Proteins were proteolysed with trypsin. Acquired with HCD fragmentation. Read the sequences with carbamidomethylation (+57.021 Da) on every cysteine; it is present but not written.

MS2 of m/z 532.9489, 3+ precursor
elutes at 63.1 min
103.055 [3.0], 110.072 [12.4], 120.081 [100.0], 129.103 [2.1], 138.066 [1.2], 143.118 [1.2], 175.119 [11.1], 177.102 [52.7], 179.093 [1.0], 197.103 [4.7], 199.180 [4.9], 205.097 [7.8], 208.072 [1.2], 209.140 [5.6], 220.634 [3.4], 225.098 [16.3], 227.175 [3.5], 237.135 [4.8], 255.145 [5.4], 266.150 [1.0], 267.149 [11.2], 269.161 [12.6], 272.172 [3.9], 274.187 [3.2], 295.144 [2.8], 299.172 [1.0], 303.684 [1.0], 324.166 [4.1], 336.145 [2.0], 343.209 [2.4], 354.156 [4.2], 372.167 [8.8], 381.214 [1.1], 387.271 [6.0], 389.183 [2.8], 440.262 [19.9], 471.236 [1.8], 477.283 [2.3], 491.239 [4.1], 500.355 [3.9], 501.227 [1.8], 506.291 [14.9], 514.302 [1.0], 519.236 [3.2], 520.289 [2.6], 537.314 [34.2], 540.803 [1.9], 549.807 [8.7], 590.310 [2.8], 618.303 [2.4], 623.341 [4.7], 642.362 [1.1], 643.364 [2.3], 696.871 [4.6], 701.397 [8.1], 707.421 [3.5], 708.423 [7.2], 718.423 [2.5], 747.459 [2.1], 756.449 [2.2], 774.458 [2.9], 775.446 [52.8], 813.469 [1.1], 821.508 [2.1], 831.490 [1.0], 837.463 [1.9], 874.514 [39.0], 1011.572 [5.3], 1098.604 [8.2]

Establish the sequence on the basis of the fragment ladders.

Charge 3+ and m/z 532.9489 put the neutral mass of the precursor at 1595.825 Da.

Start at 19.018 (water plus a proton) and follow the y series from the C-terminus:
y1 175.119: +156.101 = R
y2 274.187: +99.068 = V
y3 387.271: +113.084 = L/I
y4 500.355: +113.084 = L/I
y? 718.423: +218.068 = a mass that would fit A + M(+15.99), or M + S
y? 775.446: +57.023 = G
y? 874.514: +99.068 = V
y? 1011.572: +137.058 = H
y? 1098.604: +87.032 = S
End of the y ladder to MH+: 498.23 = unidentified residues

These singly charged ions give only part of the sequence: [498.23]SHVG[218.068]LLVR. Each L may be isoleucine.

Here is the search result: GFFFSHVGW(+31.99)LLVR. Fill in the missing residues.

- GFFF: calculated 498.227, observed 498.23
- W(+31.99): calculated 218.069, observed 218.068
Peptide mass: 1595.825 Da (calculated).

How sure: probable
Ion assignments: immonium H = 110.072, immonium F = 120.081, y1 = 175.119, a2 = 177.102, SH-CO internal = 197.103, LL-CO internal = 199.180, b2 = 205.097, HV-CO internal = 209.140, SH internal = 225.098, LL internal = 227.175, HV internal = 237.135, FF-CO internal = 267.149, y2 = 274.187, FF internal = 295.144, SHV internal = 324.166, FSH-H2O internal = 354.156, FSH internal = 372.167, y3 = 387.271, GW(+31.99)L internal = 389.183, FSHV internal = 471.236, y4 = 500.355, y8^2+ = 506.291, FFSH internal = 519.236, y9-H2O^2+ = 540.803, y9^2+ = 549.807, y10^2+ = 623.341, y11^2+ = 696.871, y5-NH3 = 701.397, y5 = 718.423, y6 = 775.446, y7 = 874.514, y8 = 1011.572, y9 = 1098.604